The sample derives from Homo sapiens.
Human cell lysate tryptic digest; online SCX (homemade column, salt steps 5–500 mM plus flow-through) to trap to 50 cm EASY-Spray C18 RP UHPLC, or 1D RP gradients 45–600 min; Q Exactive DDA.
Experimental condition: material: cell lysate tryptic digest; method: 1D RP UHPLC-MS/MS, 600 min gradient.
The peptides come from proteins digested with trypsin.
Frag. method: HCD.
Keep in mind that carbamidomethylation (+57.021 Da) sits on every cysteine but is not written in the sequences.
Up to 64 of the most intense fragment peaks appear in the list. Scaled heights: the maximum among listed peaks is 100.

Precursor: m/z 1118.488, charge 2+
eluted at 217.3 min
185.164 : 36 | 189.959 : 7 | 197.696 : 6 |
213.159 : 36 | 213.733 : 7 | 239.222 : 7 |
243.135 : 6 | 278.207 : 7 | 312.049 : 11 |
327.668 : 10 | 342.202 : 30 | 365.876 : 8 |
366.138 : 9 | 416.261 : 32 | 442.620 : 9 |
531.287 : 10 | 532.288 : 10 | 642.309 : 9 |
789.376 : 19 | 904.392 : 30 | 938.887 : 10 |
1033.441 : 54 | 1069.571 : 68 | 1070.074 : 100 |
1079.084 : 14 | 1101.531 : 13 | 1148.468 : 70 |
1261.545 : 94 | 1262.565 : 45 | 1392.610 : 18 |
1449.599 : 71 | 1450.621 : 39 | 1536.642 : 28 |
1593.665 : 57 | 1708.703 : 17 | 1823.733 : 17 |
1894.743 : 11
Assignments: 416.261: y3 +LQR; 531.287: y4 +D; 789.376: y6 +EE; 904.392: y7 +D; 1033.441: y8 +E; 1148.468: y9 +D; 1261.545: y10 +L; 1392.610: y11 +M; 1449.599: y12 +G; 1536.642: y13 +S; 1593.665: y14 +G; 1708.703: y15 +D; 1823.733: y16 +N[Deamidated]; 1894.743: y17 +A; 213.159: b2 +VL; 342.202: b3 +E; 642.309: y5-H2O; 938.887: y17-H2O++; 185.164: a2; 243.135: int. LE
Match: VLEAN[Deamidated]DGSGMLDEDEEDLQR
Confidence: likely
Lower-ranked matches: VLEANDGSGMLDEDEEDLQR selected as M+1 (unlikely)
Organism: Homo sapiens
Measured neutral mass: 2234.961 Da